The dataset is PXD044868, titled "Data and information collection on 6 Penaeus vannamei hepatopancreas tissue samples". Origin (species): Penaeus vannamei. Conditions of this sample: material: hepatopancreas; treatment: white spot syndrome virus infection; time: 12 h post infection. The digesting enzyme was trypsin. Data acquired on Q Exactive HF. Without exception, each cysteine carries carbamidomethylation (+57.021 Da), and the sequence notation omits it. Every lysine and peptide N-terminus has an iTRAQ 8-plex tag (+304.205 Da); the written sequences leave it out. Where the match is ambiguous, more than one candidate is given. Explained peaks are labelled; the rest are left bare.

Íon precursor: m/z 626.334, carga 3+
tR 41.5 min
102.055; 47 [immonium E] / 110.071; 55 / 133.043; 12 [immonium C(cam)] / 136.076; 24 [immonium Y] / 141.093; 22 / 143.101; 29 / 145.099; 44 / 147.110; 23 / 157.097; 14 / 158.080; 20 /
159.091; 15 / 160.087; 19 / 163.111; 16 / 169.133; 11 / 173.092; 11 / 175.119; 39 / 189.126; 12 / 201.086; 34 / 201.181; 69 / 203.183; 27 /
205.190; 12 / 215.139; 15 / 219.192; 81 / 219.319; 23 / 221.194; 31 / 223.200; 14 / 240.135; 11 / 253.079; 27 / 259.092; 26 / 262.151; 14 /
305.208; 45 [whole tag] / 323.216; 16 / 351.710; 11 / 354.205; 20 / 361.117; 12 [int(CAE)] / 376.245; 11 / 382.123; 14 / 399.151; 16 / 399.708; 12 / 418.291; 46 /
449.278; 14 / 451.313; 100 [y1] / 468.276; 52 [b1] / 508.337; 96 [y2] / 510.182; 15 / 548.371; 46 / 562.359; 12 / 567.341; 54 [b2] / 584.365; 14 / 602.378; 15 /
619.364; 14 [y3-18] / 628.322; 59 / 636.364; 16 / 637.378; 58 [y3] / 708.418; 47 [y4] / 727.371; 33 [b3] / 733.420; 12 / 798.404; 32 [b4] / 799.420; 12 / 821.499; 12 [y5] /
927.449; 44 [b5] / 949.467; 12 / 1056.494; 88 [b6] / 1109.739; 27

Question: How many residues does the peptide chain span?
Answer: Number of residues: 11.

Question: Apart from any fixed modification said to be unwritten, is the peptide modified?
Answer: No.

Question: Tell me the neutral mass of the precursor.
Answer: 1875.980 Da [(m/z − 1.00728) × 3].

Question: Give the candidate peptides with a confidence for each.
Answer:
#1 YVCAEELAEGK (very strong)

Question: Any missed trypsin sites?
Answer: Missed cleavages: none.

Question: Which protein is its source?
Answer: Alpha 2 macroglobulin (C7M84_018195, A0A423SI55), residues 221 to 231.

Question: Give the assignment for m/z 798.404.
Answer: m/z 798.404 is identified as b4, representing the first 4 residues (YVCA), charge 1+.

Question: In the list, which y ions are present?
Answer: y1, y2, y3, y4 and y5.